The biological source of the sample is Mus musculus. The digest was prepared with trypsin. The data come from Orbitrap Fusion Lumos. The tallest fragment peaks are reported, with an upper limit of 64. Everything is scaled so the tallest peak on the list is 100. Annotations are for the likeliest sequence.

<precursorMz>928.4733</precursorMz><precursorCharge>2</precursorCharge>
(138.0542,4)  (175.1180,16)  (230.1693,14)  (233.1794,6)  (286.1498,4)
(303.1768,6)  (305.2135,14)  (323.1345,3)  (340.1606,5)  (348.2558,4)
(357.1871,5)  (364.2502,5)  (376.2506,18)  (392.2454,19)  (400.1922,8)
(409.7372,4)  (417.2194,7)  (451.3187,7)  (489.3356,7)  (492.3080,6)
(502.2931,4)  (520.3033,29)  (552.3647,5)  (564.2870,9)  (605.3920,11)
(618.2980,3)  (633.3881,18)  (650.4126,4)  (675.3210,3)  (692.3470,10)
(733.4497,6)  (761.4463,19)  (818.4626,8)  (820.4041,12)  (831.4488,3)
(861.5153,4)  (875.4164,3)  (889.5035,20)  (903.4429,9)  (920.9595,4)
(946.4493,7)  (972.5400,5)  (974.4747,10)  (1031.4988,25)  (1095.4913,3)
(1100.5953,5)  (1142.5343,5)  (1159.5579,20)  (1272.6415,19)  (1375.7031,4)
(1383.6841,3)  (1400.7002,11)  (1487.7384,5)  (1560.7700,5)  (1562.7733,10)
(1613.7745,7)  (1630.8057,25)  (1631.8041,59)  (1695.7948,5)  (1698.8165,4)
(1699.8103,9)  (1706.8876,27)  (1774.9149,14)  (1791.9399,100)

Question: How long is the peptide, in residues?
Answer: The peptide has 13 residues.

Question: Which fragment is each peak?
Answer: y1 at 175.1180, y2-NH3 at 286.1498, y2 at 303.1768, intact tag at 305.2135, a1 at 364.2502, b1 at 392.2454, y3-NH3 at 400.1922, y3 at 417.2194, a2 at 492.3080, b2-H2O at 502.2931, b2 at 520.3033, y4 at 564.2870, a3 at 605.3920, b3 at 633.3881, y5-NH3 at 675.3210, y5 at 692.3470, a4 at 733.4497, b4 at 761.4463, b5 at 818.4626, y6 at 820.4041, b6 at 889.5035, y7-CH4SO at 903.4429, b7-CH4SO at 972.5400, y8-CH4SO at 974.4747, y9-CH4SO at 1031.4988, y9 at 1095.4913, b8-CH4SO at 1100.5953, y10-CH4SO at 1159.5579, y11-CH4SO at 1272.6415, y12-CH4SO at 1400.7002

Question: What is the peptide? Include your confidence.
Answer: [+304.2071]-SQLQGAM[+15.9949]QQFNQR
Confidence: 0.99

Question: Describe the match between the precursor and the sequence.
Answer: The calculated m/z is 928.4738, so the error is -0.6 ppm.

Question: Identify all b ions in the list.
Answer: b1, b2, b3, b4, b5 and b6.

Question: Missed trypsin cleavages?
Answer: Zero.

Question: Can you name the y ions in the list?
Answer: y1, y2, y3, y4, y5, y6 and y9.